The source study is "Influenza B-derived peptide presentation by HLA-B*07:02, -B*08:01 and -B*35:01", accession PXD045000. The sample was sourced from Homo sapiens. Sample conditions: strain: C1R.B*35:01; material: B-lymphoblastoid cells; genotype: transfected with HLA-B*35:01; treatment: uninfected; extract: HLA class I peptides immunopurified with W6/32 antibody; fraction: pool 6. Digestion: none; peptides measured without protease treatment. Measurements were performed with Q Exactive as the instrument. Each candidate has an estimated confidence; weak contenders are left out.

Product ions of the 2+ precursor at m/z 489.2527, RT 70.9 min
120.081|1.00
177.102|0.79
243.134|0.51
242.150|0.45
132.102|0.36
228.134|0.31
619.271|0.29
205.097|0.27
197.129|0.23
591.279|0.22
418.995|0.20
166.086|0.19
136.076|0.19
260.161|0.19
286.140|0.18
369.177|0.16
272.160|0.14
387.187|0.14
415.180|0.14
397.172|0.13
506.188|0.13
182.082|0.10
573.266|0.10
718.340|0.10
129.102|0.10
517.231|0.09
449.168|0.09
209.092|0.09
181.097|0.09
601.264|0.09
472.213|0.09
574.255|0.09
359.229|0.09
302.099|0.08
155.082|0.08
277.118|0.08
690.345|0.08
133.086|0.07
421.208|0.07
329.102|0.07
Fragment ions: 132.10 -> y(1) | 260.16 -> y(2) | 359.23 -> y(3) | 205.10 -> b(2) | 449.17 -> b(4) | 506.19 -> b(5) | 619.27 -> b(6) | 718.34 -> b(7) | 242.15 -> y(2)-H2O | 243.13 -> y(2)-NH3 | 601.26 -> b(6)-H2O | 177.10 -> a(2) | 591.28 -> a(6) | 690.35 -> a(7) | 228.13 -> internal VQ | 277.12 -> internal FE | 286.14 -> internal DGI | 302.10 -> internal EDG | 415.18 -> internal EDGI | 120.08 -> immonium F
Best hit: GFEDGIVQL, probability 99%
Formula: C44H68N10O15
Precursor mass error: +4.4 ppm
Intensity explained: 69%
Bonds covered: 6 of 8
From protein: NFU1 iron-sulfur cluster scaffold homolog, mitochondrial (NFU1, Q9UMS0)
Residues: 196-204
Taxon: Homo sapiens
Order not shown by the fragments: G1-F2, E3-D4